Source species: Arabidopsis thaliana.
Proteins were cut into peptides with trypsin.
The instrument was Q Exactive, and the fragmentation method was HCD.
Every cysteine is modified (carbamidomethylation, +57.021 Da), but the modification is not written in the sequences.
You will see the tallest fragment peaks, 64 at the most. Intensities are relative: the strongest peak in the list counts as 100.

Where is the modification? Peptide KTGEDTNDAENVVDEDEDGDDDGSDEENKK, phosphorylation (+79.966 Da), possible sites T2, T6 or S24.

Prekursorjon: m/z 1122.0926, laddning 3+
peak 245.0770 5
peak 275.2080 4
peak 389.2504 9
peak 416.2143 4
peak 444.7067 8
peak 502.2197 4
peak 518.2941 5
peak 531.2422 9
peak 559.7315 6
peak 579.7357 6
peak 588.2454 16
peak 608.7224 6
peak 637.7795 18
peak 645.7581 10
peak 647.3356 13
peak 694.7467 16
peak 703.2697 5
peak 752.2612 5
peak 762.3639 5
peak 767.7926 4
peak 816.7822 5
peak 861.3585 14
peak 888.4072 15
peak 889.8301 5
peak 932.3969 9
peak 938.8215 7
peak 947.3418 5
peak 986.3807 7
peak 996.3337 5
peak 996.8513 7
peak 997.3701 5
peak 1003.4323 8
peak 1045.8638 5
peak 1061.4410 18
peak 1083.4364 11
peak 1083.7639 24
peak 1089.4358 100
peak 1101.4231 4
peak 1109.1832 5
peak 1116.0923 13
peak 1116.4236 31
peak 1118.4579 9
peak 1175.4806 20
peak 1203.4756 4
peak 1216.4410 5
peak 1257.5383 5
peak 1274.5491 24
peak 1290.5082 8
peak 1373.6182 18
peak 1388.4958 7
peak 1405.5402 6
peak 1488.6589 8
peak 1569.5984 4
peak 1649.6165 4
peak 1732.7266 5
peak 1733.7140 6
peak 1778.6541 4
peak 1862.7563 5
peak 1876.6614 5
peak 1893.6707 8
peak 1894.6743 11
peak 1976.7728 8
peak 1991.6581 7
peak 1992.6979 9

S24 carries the modification: KTGEDTNDAENVVDEDEDGDDDGS(ph)DEENKK. A modification at S24 accounts for b11 at 1175.4806, b12 at 1274.5491 and b13 at 1373.6182, whereas one at T6 does not. b11 at 1175.4806, b12 at 1274.5491 and b13 at 1373.6182 can be explained by S24 but not by T2.

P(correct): 99%
Labelled peaks: 275.2080 y2 | 389.2504 y3 | 518.2941 y4 | 647.3356 y5 | 762.3639 y6 | 986.3807 y8 | 1216.4410 y10 | 608.7224 y10++ | 1388.4958 y12 | 694.7467 y12++ | 752.2612 y13++ | 816.7822 y14++ | 938.8215 y16++ | 1991.6581 y17 | 996.3337 y17++ | 1045.8638 y18++ | 416.2143 b4 | 531.2422 b5 | 861.3585 b8 | 932.3969 b9 | 1061.4410 b10 | 1175.4806 b11 | 588.2454 b11++ | 1274.5491 b12 | 637.7795 b12++ | 1373.6182 b13 | 1488.6589 b14 | 1732.7266 b16 | 1976.7728 b18 | 888.4072 y8-H3PO4 | 444.7067 y8-H3PO4++ | 1003.4323 y9-H3PO4 | 502.2197 y9-H3PO4++ | 1118.4579 y10-H3PO4 | 559.7315 y10-H3PO4++ | 1290.5082 y12-H3PO4 | 645.7581 y12-H3PO4++ | 1405.5402 y13-H3PO4 | 703.2697 y13-H3PO4++ | 767.7926 y14-H3PO4++ | 1649.6165 y15-H3PO4 | 1778.6541 y16-H3PO4 | 889.8301 y16-H3PO4++ | 1893.6707 y17-H3PO4 | 947.3418 y17-H3PO4++ | 1203.4756 y22-H3PO4++ | 1569.5984 y29-H3PO4++ | 579.7357 b11-NH3++ | 1089.4358 precursor-H3PO4+++ | 1116.0923 precursor-H2O+++ | 1116.4236 precursor-NH3+++ | 245.0770 int ED | 1894.6743 y17-H3PO4 isotope